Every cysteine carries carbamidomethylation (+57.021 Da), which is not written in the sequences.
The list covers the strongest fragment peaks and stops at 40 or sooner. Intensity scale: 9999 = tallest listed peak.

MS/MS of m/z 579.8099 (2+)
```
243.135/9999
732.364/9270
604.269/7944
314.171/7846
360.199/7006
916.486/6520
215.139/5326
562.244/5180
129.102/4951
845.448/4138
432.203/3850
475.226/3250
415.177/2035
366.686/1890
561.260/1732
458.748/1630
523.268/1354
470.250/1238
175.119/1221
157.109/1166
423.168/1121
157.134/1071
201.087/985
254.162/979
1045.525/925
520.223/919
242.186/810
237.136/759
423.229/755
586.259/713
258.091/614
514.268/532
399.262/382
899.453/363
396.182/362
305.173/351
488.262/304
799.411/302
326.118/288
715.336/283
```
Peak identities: 175.119 (y1 +R) | 360.199 (y4 +GGA) | 475.226 (y5 +N(deam)) | 604.269 (y6 +E) | 732.364 (y7 +K) | 366.686 (y7++) | 845.448 (y8 +L) | 423.229 (y8++) | 916.486 (y9 +A) | 458.748 (y9++) | 1045.525 (y10 +E) | 523.268 (y10++) | 243.135 (b2 +LE) | 314.171 (b3 +A) | 157.109 (y1-H2O) | 586.259 (y6-H2O) | 715.336 (y7-NH3) | 899.453 (y9-NH3) | 514.268 (y10-H2O++) | 215.139 (a2) | 201.087 (internal EA) | 242.186 (internal LK)
Call: LEALKEN(deam)GGAR, probability 99%
Mods: deamidation on N7 | Calculated mass: 1157.6041 Da | Precursor error: +1.0 ppm | Cleavages seen: 8 of 10 | Protein: Apolipoprotein A-I (APOA1, P02647) | Precursor neutral mass: 1157.605 Da | Residues the ladder does not order: G8-A10

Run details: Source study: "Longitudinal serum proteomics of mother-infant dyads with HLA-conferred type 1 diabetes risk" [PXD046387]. Sample from Homo sapiens. The sample: material: serum; clinical group: HLA-conferred type 1 diabetes risk. Digestion enzyme: trypsin. The spectra come from Q Exactive HF, and fragmentation was by HCD.